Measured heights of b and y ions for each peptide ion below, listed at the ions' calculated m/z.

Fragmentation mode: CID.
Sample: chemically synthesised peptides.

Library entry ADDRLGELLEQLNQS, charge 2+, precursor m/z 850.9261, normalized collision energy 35
#1 348.151|8 "y3"
#2 458.199|4 "b4"
#3 461.235|6 "y4"
#4 556.783|1 "b10(2+)"
#5 571.283|15 "b5"
#6 589.294|14 "y5"
#7 620.812|4 "b11(2+)"
#8 628.305|5 "b6"
#9 677.354|6 "b12(2+)"
#10 700.381|5 "y12(2+)"
#11 718.337|20 "y6"
#12 734.376|15 "b13(2+)"
#13 757.348|23 "b7"
#14 798.405|100 "b14(2+)"
#15 815.408|2 "y14(2+)"
#16 831.421|10 "y7"
#17 870.432|27 "b8"
#18 944.505|11 "y8"
#19 983.516|64 "b9"
#20 1073.547|3 "y9"
#21 1112.558|48 "b10"
#22 1130.569|6 "y10"
#23 1240.617|30 "b11"
#24 1243.653|3 "y11"
#25 1353.701|43 "b12"
#26 1467.744|18 "b13"

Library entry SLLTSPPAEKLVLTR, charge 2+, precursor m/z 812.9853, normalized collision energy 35
#1 276.167|2 "y2"
#2 314.207|4 "b3"
#3 389.251|4 "y3"
#4 415.255|3 "b4"
#5 465.293|2 "y8(2+)"
#6 488.319|6 "y4"
#7 502.287|6 "b5"
#8 512.787|2 "b10(2+)"
#9 513.819|10 "y9(2+)"
#10 562.345|79 "y10(2+)"
#11 569.329|1 "b11(2+)"
#12 599.340|2 "b6"
#13 601.403|7 "y5"
#14 605.861|19 "y11(2+)"
#15 618.864|2 "b12(2+)"
#16 656.385|18 "y12(2+)"
#17 675.406|3 "b13(2+)"
#18 696.393|3 "b7"
#19 712.927|31 "y13(2+)"
#20 725.929|2 "b14(2+)"
#21 729.498|9 "y6"
#22 767.430|7 "b8"
#23 769.469|14 "y14(2+)"
#24 858.541|3 "y7"
#25 896.472|2 "b9"
#26 929.578|3 "y8"
#27 1024.567|1 "b10"
#28 1026.631|21 "y9"
#29 1123.683|100 "y10"
#30 1137.651|3 "b11"
#31 1210.715|26 "y11"
#32 1236.720|4 "b12"
#33 1311.763|13 "y12"
#34 1349.804|2 "b13"
#35 1424.847|6 "y13"
#36 1450.852|2 "b14"

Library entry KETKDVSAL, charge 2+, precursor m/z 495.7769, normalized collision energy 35
#1 203.139|7 "y2"
#2 258.145|3 "b2"
#3 290.171|3 "y3"
#4 301.661|1 "b5(2+)"
#5 351.195|3 "b6(2+)"
#6 359.193|4 "b3"
#7 389.239|4 "y4"
#8 394.711|3 "b7(2+)"
#9 430.230|18 "b8(2+)"
#10 487.287|100 "b4"
#11 602.314|9 "b5"
#12 632.361|3 "y6"
#13 701.383|14 "b6"
#14 733.409|23 "y7"
#15 788.415|10 "b7"
#16 859.452|7 "b8"
#17 862.452|31 "y8"

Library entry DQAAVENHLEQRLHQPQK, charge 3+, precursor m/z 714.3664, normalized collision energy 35
#1 244.093|9 "b2"
#2 315.130|7 "b3"
#3 372.224|7 "y3"
#4 386.167|4 "b4"
#5 453.767|1 "y7(2+)"
#6 485.235|4 "b5"
#7 500.283|3 "y4"
#8 517.796|8 "y8(2+)"
#9 554.257|1 "b10(2+)"
#10 582.318|4 "y9(2+)"
#11 614.278|5 "b6"
#12 618.286|3 "b11(2+)"
#13 637.342|3 "y5"
#14 638.860|7 "y10(2+)"
#15 696.337|44 "b12(2+)"
#16 707.389|2 "y11(2+)"
#17 728.321|2 "b7"
#18 750.426|2 "y6"
#19 752.879|2 "b13(2+)"
#20 764.411|13 "y12(2+)"
#21 821.408|8 "b14(2+)"
#22 828.932|44 "y13(2+)"
#23 865.380|1 "b8"
#24 878.466|51 "y14(2+)"
#25 885.438|16 "b15(2+)"
#26 906.527|3 "y7"
#27 913.985|62 "y15(2+)"
#28 933.964|1 "b16(2+)"
#29 949.503|100 "y16(2+)"
#30 978.464|2 "b9"
#31 997.993|4 "b17(2+)"
#32 1013.532|2 "y17(2+)"
#33 1107.506|3 "b10"

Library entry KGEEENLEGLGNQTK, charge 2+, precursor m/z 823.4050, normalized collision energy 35
#1 248.160|4 "y2"
#2 315.166|3 "b3"
#3 359.198|7 "y7(2+)"
#4 376.219|4 "y3"
#5 444.209|6 "b4"
#6 490.262|8 "y4"
#7 537.283|4 "y10(2+)"
#8 547.283|61 "y5"
#9 573.251|11 "b5"
#10 635.799|3 "b12(2+)"
#11 660.367|14 "y6"
#12 687.294|9 "b6"
#13 699.828|11 "b13(2+)"
#14 717.389|100 "y7"
#15 750.352|12 "b14(2+)"
#16 759.358|9 "y14(2+)"
#17 800.378|25 "b7"
#18 846.432|43 "y8"
#19 929.421|65 "b8"
#20 959.516|24 "y9"
#21 986.443|15 "b9"
#22 1073.559|34 "y10"
#23 1099.527|52 "b10"
#24 1156.548|13 "b11"
#25 1202.601|23 "y11"
#26 1270.591|14 "b12"
#27 1331.644|13 "y12"
#28 1398.650|15 "b13"
#29 1460.686|5 "y13"
#30 1499.697|11 "b14"
#31 1517.708|33 "y14"

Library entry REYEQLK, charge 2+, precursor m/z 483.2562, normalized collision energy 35
#1 147.113|17 "y1"
#2 260.197|18 "y2"
#3 286.151|9 "b2"
#4 289.632|1 "b4(2+)"
#5 353.661|6 "b5(2+)"
#6 388.255|19 "y3"
#7 405.206|6 "y6(2+)"
#8 410.203|1 "b6(2+)"
#9 449.214|12 "b3"
#10 517.298|3 "y4"
#11 578.257|61 "b4"
#12 680.361|6 "y5"
#13 706.315|89 "b5"
#14 809.404|5 "y6"
#15 819.400|100 "b6"

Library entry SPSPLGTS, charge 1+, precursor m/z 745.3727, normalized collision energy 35
#1 272.124|1 "b3"
#2 369.177|11 "b4"
#3 377.203|2 "y4"
#4 474.256|100 "y5"
#5 482.261|17 "b5"
#6 539.282|15 "b6"
#7 561.288|43 "y6"
#8 640.330|35 "b7"
#9 658.341|5 "y7"